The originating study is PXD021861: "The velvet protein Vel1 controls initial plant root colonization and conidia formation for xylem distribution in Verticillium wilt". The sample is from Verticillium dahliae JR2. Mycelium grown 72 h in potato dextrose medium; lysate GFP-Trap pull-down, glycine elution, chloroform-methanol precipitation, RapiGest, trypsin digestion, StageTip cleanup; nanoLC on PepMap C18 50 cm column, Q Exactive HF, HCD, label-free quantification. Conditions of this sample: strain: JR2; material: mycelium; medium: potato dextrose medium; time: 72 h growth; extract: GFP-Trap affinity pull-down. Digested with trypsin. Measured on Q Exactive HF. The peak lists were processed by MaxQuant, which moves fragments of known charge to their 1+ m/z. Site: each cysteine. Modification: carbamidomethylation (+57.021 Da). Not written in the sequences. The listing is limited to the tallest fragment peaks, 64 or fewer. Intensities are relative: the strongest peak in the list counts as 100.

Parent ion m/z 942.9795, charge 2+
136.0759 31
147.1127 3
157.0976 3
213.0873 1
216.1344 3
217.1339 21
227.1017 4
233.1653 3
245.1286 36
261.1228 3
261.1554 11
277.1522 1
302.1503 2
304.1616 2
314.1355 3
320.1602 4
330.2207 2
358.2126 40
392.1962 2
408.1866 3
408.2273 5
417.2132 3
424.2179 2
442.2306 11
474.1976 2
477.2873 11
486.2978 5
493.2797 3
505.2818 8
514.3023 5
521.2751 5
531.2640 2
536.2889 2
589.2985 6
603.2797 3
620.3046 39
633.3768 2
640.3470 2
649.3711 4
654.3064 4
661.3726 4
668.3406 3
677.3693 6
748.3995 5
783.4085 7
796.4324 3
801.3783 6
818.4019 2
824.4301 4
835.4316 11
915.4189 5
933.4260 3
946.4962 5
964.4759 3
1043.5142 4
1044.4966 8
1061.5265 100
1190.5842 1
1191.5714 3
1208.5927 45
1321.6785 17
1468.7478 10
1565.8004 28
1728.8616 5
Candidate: GVYPFLFPESKPDFNK (very high)
Calculated monoisotopic mass: 1883.9458 Da
Precursor mass error: -0.7 ppm
Matched intensity: 86%
Backbone bonds with an ion: 13 of 15
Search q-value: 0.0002
Protein: Pyruvate kinase (BJF96_g1219, A0A2J8CF38)
Residues the ladder does not order: G1-V2, P12-D13
Assigned peaks: [(136.0759, "Imm-Y"), (147.1127, "y1"), (157.0976, "b2"), (213.0873, "int(PD)"), (216.1344, "int(SK)"), (217.1339, "int(PF-CO)"), (227.1017, "int(PE)"), (245.1286, "int(PF)"), (261.1228, "int(YP)"), (261.1554, "y2"), (302.1503, "b3-H2O"), (314.1355, "int(PES)"), (320.1602, "b3"), (358.2126, "int(PFL)"), (408.2273, "y3"), (417.2132, "b4"), (442.2306, "int(PESK)"), (474.1976, "int(PDFN)"), (505.2818, "int(PFLF)"), (521.2751, "int(YPFL)"), (531.2640, "y9++"), (603.2797, "y5-NH3"), (620.3046, "y5"), (649.3711, "a6"), (654.3064, "int(PESKPD)"), (677.3693, "b6"), (748.3995, "y6"), (783.4085, "y13++"), (818.4019, "y7-NH3"), (824.4301, "b7"), (835.4316, "y7"), (964.4759, "y8"), (1043.5142, "y9-H2O"), (1044.4966, "y9-NH3"), (1061.5265, "y9"), (1190.5842, "y10-H2O"), (1191.5714, "y10-NH3"), (1208.5927, "y10"), (1321.6785, "y11"), (1468.7478, "y12"), (1565.8004, "y13"), (1728.8616, "y14")]